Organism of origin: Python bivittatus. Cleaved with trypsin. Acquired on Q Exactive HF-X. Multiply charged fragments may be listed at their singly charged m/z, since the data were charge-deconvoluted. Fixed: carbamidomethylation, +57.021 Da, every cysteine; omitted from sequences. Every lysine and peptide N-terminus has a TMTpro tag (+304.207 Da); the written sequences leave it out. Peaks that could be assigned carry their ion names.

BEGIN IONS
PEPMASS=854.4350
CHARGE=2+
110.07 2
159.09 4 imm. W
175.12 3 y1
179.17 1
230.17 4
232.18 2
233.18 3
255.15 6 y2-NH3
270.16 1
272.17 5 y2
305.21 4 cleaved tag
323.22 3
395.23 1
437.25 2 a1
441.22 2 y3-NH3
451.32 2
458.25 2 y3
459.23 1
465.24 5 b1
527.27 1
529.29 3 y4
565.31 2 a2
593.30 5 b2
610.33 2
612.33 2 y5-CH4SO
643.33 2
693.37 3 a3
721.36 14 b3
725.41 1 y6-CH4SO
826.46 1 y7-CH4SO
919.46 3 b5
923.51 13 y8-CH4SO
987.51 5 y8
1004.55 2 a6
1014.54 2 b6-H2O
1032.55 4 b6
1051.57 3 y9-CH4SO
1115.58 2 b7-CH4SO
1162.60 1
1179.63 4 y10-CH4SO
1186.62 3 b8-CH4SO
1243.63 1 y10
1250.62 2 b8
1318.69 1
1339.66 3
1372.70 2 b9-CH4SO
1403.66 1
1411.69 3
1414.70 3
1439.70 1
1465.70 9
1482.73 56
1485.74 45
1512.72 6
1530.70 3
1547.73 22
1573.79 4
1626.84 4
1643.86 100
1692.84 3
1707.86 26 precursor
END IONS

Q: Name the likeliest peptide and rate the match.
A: CQQPTLM(ox)AWPR - almost certain

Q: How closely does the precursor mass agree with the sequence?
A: Calculation gives m/z 854.4351, hence an error of -0.2 ppm.

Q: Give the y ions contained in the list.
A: y1, y2, y3, y4, y8 and y10.

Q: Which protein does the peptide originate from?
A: SPARC-related modular calcium-binding protein 1-like isoform X1 (LOC103057598, A0A9F5ILV8), residues 68 to 78.